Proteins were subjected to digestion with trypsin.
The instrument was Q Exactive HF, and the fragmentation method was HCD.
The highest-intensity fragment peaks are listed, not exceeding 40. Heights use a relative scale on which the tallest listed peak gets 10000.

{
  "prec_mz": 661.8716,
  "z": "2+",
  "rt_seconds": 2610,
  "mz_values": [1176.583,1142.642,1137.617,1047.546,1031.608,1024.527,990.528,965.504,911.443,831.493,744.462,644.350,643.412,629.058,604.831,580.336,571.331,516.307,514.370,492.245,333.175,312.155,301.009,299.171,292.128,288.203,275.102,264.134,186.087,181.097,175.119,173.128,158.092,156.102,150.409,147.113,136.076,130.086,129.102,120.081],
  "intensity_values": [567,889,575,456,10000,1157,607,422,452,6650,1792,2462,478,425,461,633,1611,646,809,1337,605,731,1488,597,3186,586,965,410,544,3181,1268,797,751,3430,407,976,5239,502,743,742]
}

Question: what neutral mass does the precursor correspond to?
1321.729 Da; that is (m/z − 1.00728) times 2.

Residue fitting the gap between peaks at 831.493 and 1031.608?
Observed 200.115, residue mass 200.116, matched to lysine (K) with lactylation.

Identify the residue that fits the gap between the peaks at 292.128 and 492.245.
Observed difference: 200.117. Matching residue: lysine (K) with lactylation. Residue mass: 200.116.

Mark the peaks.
{"175.12": "y1 +R", "288.20": "y2 +I", "514.37": "y4 +LL", "643.41": "y5 +E", "744.46": "y6 +T", "831.49": "y7 +S", "1031.61": "y8 +K(+72.02)", "516.31": "y8^2+", "580.34": "y9^2+ +Q", "292.13": "b2 +YQ", "492.25": "b3 +K(+72.02)", "158.09": "y1-NH3", "1142.64": "y9-NH3", "571.33": "y9-H2O^2+", "275.10": "b2-NH3", "264.13": "a2", "136.08": "Imm-Y"}

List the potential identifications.
YQK(+72.02)STELLIR
Posterior probability: 0.90
Also possible: none